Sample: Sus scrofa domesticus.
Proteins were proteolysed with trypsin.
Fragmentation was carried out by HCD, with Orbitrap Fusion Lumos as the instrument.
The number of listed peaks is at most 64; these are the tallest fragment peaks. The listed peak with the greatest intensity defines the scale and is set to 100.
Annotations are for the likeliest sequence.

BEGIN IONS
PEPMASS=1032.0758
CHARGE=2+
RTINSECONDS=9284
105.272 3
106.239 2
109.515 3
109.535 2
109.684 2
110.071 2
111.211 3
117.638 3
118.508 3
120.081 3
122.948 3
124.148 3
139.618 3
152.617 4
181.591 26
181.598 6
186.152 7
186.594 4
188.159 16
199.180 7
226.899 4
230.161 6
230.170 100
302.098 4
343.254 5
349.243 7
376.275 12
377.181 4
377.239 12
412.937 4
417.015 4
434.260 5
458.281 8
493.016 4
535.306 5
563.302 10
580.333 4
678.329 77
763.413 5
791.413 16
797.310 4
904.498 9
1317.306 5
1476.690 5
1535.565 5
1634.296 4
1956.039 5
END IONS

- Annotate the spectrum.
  {"376.28": "y1 +K[TMT6plex]", "580.33": "y8(2+)", "377.24": "b1 +[TMT6plex]-F", "434.26": "b2 +G", "563.30": "b3 +E", "678.33": "b4 +D", "791.41": "b5 +L", "904.50": "b6 +L", "349.24": "a1", "535.31": "a3", "763.41": "a5", "302.10": "internal GED", "120.08": "F immonium", "230.17": "cleaved tag"}

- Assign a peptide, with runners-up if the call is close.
  [TMT6plex]-FGEDLLLLEDQNAK[TMT6plex] - 99%

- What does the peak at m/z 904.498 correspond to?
  m/z 904.498 represents b6, namely the first 6 residues (FGEDLL), charge 1+.

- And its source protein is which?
  Myosin heavy chain 14 (MYH14, A0A8D1YSS1), residues 1042 to 1055 (not unique: other genes encoding it, 3).